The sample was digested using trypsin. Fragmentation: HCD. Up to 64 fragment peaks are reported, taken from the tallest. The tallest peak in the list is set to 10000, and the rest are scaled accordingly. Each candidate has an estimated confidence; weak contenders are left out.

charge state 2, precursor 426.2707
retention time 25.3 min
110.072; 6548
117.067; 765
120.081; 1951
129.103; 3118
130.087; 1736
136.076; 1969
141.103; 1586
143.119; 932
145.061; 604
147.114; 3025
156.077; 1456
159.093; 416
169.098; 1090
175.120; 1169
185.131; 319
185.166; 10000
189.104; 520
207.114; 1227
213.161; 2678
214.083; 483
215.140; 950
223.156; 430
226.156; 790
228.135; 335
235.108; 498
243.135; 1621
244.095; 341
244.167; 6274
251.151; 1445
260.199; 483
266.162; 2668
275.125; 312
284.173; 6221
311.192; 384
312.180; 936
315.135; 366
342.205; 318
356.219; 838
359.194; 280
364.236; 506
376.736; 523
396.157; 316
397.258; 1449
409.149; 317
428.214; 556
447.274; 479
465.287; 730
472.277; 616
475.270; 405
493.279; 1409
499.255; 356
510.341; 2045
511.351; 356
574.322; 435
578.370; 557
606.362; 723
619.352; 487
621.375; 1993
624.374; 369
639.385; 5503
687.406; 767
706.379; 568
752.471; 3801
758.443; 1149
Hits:
1. VLELLHK (uncertain, 45%)
2. VLELIHK (uncertain, 45%)
Peaks accounted for for the first candidate:
a2+: 185.17
Imm-H: 110.07
y2+: 284.17
y5+: 639.39
y6+: 752.47
y1-H2O+: 129.10
y1+: 147.11
b2+: 213.16
y2-H2O+: 266.16
y4+: 510.34
y5-H2O+: 621.38
y1-NH3+: 130.09
int(LE): 243.14
y3+: 397.26
int(LH): 251.15
int(ELLH): 493.28
int(LE-CO): 215.14
int(LEL): 356.22
y6++: 376.74
int(LLH): 364.24
int(LH-CO): 223.16
y5-H2O++: 311.19
b3+: 342.21